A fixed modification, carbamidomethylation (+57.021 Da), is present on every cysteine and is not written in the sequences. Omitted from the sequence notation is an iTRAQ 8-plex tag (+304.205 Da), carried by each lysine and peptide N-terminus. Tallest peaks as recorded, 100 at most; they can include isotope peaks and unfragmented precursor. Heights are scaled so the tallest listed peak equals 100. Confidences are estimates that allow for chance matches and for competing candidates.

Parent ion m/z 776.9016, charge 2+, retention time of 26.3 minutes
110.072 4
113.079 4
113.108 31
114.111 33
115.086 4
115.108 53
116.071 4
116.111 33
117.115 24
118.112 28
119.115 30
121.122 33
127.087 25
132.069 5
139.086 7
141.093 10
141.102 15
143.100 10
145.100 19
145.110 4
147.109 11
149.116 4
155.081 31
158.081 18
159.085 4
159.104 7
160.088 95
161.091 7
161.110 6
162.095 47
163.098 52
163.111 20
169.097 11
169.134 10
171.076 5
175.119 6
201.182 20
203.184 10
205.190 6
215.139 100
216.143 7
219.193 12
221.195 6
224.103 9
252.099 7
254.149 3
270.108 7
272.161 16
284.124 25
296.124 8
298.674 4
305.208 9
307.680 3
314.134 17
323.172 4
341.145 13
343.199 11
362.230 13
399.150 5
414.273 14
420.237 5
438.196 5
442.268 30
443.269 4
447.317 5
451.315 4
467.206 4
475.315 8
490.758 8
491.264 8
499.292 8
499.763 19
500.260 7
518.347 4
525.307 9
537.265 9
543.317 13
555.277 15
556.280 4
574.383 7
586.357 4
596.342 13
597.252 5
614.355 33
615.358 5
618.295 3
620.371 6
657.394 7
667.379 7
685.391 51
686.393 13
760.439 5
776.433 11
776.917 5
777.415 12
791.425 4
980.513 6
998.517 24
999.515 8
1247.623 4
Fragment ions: 110.072 is imm. H | 113.108 is reporter ion | 114.111 is reporter ion | 115.108 is reporter ion | 116.111 is reporter ion | 117.115 is reporter ion | 118.112 is reporter ion | 119.115 is reporter ion | 121.122 is reporter ion | 215.139 is y2 | 216.143 is y2 iso1 | 254.149 is y3-H2O | 270.108 is internal DGP | 272.161 is y3 | 284.124 is internal DPA | 296.124 is internal PTD-H2O | 314.134 is internal PTD | 341.145 is internal PADG | 399.150 is internal DPAD | 414.273 is a1 | 438.196 is internal PADGP | 442.268 is b1 | 443.269 is b1 iso1 | 490.758 is b7-H2O²⁺ | 491.264 is b7-H2O²⁺ iso1 | 499.763 is b7²⁺ | 500.260 is b7²⁺ iso1 | 525.307 is b2-H2O | 537.265 is y6-H2O | 543.317 is b2 | 555.277 is y6 | 556.280 is y6 iso1 | 586.357 is a3 | 596.342 is b3-H2O | 597.252 is internal PTDPAD | 614.355 is b3 | 615.358 is b3 iso1 | 657.394 is a4 | 667.379 is b4-H2O | 685.391 is b4 | 686.393 is b4 iso1 | 980.513 is b7-H2O | 998.517 is b7 | 999.515 is b7 iso1
First choice: HTAAPTDPADGPV
Chance of being right: 0.99
Mods: only the fixed ones
Elemental formula: C60[13C]7H105N18[15N]O23
Error: +3.3 ppm
Share of listed intensity explained: 55%
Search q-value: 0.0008
Species: Homo sapiens

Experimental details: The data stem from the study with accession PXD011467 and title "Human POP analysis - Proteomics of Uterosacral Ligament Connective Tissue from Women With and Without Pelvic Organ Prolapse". Material from Homo sapiens was analysed. Digestion protease: trypsin. Tandem mass spectra were obtained on Q Exactive.